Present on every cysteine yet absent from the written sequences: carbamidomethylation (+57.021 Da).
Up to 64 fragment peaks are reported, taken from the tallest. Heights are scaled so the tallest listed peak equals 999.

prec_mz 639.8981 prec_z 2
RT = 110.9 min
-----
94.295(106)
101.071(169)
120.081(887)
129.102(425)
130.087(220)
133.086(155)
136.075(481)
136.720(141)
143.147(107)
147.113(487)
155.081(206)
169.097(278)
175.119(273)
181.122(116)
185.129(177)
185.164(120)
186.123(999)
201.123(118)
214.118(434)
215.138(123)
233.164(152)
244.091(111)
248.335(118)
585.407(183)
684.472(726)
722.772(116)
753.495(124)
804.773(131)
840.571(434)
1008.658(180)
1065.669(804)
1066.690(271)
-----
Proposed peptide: NVGPAGVVIAIIR (0.99)
PTMs: none
Molecular formula: C58H103N17O15
Monoisotopic mass: 1277.7820 Da
Backbone bonds with an ion: 6 of 12
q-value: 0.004
Precursor neutral mass: 1277.782 Da
Order not fixed by the main ion series: N1-V2, P4-A5, G6-V7, I9-I12
Fragment annotation: y1 at 175.12, y5 at 585.41, y6 at 684.47, y8 at 840.57, y10 at 1008.66, y11 at 1065.67, b2 at 214.12, a2 at 186.12, int GP at 155.08, int PA at 169.10, int IA at 185.13

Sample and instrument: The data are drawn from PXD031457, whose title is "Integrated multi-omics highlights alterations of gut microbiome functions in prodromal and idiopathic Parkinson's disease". Sample conditions: organism: human gut metagenome; material: feces. Protein digestion was performed with trypsin. Mass spectrometer: Q Exactive HF.